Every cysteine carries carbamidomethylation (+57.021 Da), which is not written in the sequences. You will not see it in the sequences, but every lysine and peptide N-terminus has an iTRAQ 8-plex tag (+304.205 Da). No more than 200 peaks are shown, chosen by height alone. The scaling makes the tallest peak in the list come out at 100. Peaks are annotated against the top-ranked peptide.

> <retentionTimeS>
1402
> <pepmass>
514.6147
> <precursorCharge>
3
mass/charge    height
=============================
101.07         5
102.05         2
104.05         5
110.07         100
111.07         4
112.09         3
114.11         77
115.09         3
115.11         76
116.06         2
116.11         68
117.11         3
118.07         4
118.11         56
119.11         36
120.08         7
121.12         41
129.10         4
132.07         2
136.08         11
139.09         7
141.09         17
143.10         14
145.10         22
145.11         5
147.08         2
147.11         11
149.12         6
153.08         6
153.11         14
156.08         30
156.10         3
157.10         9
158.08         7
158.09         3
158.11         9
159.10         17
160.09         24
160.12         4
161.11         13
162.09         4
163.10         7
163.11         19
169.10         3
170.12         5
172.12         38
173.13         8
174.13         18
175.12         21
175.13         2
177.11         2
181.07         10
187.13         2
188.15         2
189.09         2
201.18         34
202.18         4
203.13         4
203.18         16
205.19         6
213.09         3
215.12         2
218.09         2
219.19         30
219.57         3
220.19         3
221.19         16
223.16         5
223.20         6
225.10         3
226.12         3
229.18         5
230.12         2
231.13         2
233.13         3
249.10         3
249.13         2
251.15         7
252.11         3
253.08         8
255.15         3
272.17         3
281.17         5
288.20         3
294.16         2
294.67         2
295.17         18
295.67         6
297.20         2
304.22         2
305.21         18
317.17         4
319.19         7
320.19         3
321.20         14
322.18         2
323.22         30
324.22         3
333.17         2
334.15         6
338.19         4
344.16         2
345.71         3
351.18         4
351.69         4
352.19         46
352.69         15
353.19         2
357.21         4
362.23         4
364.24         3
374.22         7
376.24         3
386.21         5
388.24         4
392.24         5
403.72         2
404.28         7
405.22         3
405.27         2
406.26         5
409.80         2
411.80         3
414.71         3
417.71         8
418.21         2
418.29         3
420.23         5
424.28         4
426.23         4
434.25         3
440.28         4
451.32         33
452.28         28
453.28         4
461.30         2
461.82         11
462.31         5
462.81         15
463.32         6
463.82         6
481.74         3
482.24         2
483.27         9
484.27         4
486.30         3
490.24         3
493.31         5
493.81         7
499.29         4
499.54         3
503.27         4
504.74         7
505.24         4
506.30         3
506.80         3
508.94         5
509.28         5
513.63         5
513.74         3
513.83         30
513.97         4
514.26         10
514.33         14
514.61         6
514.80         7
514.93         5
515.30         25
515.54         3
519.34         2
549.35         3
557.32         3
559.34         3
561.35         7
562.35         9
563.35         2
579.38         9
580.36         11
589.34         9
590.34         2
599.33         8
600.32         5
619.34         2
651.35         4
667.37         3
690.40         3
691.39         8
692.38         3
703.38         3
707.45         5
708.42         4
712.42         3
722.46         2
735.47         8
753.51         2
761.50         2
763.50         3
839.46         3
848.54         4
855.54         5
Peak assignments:
ion	m/z
immonium Q	101.07
immonium E	102.05
immonium M	104.05
immonium H	110.07
immonium H isotope	111.07
reporter	114.11
reporter	115.11
reporter	116.11
reporter	117.11
reporter	118.11
reporter	119.11
reporter	121.12
b2(2+)	295.17
b2(2+) isotope	295.67
tag ion	305.21
y3-H2O(2+)	345.71
b3(2+)	352.19
b3(2+) isotope	352.69
b4(2+)	417.71
b4(2+) isotope	418.21
y4(2+)	420.23
a1	424.28
y1	451.32
b1	452.28
b1 isotope	453.28
b5(2+)	481.74
b5(2+) isotope	482.24
p-NH3(3+)	508.94
p-NH3(3+) isotope	509.28
p(3+)	514.61
a2	561.35
y2-H2O	562.35
y2-H2O isotope	563.35
y2	580.36
b2	589.34
b2 isotope	590.34
y3-H2O	690.40
y3-NH3	691.39
b3	703.38
y3	708.42
y4	839.46
Putative peptide: FHNMQEK
Chance of being right: 99%
Next best: none
Molecular formula: C54[13C]14H108N18[15N]2O18S
Theoretical neutral mass: 1540.8282 Da
Mass error: -3.8 ppm
Explained intensity: 42%
Backbone bonds with an ion: 6 of 6
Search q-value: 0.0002
Taxon: Penaeus vannamei
Observed mass: 1540.822 Da
Order not shown by the fragments: none

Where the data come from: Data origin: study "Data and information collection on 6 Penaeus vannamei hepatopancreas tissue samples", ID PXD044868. The sample under study is from Penaeus vannamei. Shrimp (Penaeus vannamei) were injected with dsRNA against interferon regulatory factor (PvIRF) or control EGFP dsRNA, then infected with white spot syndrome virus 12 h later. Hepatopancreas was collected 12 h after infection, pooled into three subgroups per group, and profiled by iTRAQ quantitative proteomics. The sample: material: hepatopancreas; treatment: white spot syndrome virus infection; time: 12 h post infection. enzyme=trypsin. Measured on Q Exactive HF.